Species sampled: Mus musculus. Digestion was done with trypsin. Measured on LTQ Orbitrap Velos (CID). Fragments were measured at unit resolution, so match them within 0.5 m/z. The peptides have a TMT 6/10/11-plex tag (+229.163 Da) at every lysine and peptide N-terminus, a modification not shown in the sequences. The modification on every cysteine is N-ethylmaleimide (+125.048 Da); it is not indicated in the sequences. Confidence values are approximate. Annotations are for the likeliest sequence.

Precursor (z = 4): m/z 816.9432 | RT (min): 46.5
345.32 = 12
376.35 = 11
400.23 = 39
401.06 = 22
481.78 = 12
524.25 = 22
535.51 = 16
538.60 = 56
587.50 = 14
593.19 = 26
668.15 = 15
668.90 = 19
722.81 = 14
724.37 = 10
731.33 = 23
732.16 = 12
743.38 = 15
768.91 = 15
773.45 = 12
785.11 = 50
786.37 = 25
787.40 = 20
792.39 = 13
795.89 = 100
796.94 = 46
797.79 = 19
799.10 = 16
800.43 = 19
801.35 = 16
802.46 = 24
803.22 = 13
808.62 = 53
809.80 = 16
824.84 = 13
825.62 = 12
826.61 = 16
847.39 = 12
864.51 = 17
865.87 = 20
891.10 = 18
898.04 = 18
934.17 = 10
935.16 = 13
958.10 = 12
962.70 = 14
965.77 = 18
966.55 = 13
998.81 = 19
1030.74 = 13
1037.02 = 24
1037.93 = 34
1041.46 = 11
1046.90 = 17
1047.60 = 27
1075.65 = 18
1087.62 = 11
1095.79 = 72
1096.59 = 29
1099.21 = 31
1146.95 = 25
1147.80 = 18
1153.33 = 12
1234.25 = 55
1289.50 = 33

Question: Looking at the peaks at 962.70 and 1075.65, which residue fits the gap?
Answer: Subtraction gives 112.95, which matches the residue mass of leucine or isoleucine (L/I) (113.08).

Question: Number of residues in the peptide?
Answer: 22 residues in total.

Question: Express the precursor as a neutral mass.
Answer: M = (m/z − 1.00728) × 4 = 3263.744 Da.

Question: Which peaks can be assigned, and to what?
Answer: b3^2+ at 400.23, b4^2+ at 481.78, y7^2+ at 535.51, b5^2+ at 538.60, b1 at 587.50, y11^2+ at 743.38, y13^2+ at 865.87, b12^2+ at 934.17, b4 at 962.70, y15^2+ at 965.77, b20^3+ at 998.81, y16^2+ at 1046.90, b5 at 1075.65, y17^2+ at 1095.79

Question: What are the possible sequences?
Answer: KPDYLPYAEDESVDDLAQQKPR [0.99]